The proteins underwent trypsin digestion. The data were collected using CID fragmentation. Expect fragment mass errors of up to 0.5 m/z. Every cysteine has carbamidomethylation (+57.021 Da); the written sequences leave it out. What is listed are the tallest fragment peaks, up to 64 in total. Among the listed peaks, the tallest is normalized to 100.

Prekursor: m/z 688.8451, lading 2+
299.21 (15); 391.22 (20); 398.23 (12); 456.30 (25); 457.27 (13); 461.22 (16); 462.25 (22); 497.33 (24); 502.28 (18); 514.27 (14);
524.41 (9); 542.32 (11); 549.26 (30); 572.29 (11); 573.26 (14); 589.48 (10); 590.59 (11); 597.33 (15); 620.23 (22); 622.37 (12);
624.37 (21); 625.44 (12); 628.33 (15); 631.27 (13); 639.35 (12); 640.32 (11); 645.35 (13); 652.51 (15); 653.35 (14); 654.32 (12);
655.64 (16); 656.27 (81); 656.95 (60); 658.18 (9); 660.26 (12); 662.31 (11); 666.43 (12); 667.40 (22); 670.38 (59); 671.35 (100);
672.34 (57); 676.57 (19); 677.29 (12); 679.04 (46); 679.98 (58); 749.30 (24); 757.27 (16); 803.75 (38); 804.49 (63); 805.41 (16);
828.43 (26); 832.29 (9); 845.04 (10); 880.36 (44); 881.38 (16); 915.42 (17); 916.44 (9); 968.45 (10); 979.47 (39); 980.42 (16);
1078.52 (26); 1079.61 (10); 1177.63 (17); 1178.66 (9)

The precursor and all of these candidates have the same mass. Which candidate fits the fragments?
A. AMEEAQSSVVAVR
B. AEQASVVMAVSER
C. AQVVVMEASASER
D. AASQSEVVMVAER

Choose C, AQVVVMEASASER.

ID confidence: 99%
Peak identities: 299.21 b3 | 391.22 y3 | 398.23 b4 | 462.25 y4 | 497.33 b5 | 549.26 y5 | 589.48 y11^2+ | 620.23 y6 | 628.33 b6 | 679.98 precursor-18^2+ | 749.30 y7 | 828.43 b8 | 880.36 y8 | 881.38 y8 iso1 | 915.42 b9 | 916.44 b9 iso1 | 968.45 b10-18 | 979.47 y9 | 980.42 y9 iso1 | 1078.52 y10 | 1079.61 y10 iso1 | 1177.63 y11 | 1178.66 y11 iso1